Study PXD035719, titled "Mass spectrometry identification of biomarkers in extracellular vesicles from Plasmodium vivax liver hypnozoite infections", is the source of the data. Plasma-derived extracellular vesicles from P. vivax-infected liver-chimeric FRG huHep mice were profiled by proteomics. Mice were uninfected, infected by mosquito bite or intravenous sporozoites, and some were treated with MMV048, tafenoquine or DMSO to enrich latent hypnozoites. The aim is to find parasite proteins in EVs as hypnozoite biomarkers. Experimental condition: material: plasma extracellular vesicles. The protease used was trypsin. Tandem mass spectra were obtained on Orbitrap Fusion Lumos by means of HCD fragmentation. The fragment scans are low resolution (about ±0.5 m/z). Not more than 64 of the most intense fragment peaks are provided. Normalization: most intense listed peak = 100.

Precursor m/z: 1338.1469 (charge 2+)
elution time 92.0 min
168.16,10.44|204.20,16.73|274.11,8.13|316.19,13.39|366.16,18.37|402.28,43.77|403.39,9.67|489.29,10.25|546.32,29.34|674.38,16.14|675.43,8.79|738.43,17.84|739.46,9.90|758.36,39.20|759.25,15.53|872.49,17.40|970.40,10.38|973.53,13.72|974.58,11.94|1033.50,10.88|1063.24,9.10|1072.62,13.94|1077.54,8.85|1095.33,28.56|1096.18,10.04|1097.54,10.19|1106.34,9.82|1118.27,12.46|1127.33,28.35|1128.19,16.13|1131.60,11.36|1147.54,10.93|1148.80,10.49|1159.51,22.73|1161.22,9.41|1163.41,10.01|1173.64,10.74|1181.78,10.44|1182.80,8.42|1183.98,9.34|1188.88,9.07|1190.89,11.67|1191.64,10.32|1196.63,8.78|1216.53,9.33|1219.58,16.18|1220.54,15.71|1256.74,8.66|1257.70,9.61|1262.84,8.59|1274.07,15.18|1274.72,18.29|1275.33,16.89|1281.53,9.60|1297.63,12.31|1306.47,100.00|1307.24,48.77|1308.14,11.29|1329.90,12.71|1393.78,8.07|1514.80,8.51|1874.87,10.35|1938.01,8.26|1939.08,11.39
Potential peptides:
  FFKPAM[Oxidation]PFDLM[Oxidation]VFVTNPDGSPASK: 99%
Theoretical neutral mass: 2674.2811 Da
Precursor mass error: -0.7 ppm
Bonds covered: 11 of 23
Fragment assignments:
168.16,10.44 <unknown>|204.20,16.73 <unknown>|274.11,8.13 <unknown>|316.19,13.39 <unknown>|366.16,18.37 <unknown>|402.28,43.77 <y4>|403.39,9.67 <y4 isotope>|489.29,10.25 <y5>|546.32,29.34 <y6>|674.38,16.14 <unknown>|675.43,8.79 <unknown>|738.43,17.84 <b6>|739.46,9.90 <b6 isotope>|758.36,39.20 <y8>|759.25,15.53 <y8 isotope>|872.49,17.40 <y9>|970.40,10.38 <unknown>|973.53,13.72 <y10>|974.58,11.94 <unknown>|1033.50,10.88 <unknown>|1063.24,9.10 <unknown>|1072.62,13.94 <y11>|1077.54,8.85 <unknown>|1095.33,28.56 <unknown>|1096.18,10.04 <unknown>|1097.54,10.19 <b9>|1106.34,9.82 <unknown>|1118.27,12.46 <y21-H2O(2+)>|1127.33,28.35 <y21(2+)>|1128.19,16.13 <unknown>|1131.60,11.36 <unknown>|1147.54,10.93 <unknown>|1148.80,10.49 <unknown>|1159.51,22.73 <unknown>|1161.22,9.41 <unknown>|1163.41,10.01 <unknown>|1173.64,10.74 <unknown>|1181.78,10.44 <unknown>|1182.80,8.42 <unknown>|1183.98,9.34 <unknown>|1188.88,9.07 <unknown>|1190.89,11.67 <unknown>|1191.64,10.32 <unknown>|1196.63,8.78 <unknown>|1216.53,9.33 <unknown>|1219.58,16.18 <y12>|1220.54,15.71 <y12 isotope>|1256.74,8.66 <unknown>|1257.70,9.61 <unknown>|1262.84,8.59 <unknown>|1274.07,15.18 <unknown>|1274.72,18.29 <unknown>|1275.33,16.89 <unknown>|1281.53,9.60 <unknown>|1297.63,12.31 <unknown>|1306.47,100.00 <unknown>|1307.24,48.77 <unknown>|1308.14,11.29 <unknown>|1329.90,12.71 <unknown>|1393.78,8.07 <unknown>|1514.80,8.51 <unknown>|1874.87,10.35 <unknown>|1938.01,8.26 <y18>|1939.08,11.39 <y18 isotope>